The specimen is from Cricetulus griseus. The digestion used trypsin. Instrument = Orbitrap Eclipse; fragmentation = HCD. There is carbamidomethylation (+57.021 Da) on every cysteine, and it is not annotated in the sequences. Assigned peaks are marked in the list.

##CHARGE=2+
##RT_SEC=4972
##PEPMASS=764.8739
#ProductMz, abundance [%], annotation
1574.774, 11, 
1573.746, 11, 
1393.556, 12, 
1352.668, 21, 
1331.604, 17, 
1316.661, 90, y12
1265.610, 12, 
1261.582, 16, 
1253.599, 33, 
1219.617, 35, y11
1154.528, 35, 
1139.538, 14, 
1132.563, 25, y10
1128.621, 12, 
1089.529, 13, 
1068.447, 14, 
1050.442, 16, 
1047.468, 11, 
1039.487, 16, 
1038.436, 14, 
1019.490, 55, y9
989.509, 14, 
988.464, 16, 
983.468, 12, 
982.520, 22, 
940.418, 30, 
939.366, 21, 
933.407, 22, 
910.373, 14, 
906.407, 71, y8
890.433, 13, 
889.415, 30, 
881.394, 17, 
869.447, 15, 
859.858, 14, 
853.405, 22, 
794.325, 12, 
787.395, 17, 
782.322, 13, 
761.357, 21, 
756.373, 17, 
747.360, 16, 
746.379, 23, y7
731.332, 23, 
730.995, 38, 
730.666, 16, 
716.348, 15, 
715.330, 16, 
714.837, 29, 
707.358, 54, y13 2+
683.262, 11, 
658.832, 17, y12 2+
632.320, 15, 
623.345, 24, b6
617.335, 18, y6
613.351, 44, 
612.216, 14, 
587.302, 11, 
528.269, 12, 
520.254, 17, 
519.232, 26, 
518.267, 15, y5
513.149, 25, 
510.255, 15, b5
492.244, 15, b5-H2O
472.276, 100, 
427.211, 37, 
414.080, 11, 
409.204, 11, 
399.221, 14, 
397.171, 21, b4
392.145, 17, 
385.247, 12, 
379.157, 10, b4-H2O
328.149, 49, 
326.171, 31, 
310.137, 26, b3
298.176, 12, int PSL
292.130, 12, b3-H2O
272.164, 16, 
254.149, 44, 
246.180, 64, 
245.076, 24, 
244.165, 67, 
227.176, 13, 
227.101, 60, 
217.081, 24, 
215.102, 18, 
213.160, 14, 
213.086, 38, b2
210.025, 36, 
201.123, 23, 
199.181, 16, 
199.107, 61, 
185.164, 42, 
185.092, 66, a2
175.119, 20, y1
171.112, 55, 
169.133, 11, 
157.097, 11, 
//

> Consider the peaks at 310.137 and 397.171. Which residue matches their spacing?
The observed gap, 87.034, agrees with the residue mass of serine (S), 87.032.

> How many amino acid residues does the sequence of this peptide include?
Number of residues: 14.

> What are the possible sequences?
1. DPPSLLCEVNTGAR: secure, 99%

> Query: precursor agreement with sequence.
Calculated m/z 764.8748 implies an error of -1.2 ppm.

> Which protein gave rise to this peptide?
p21-activated protein kinase-interacting protein 1 (Pak1ip1, G3HST8), residues 282 to 295.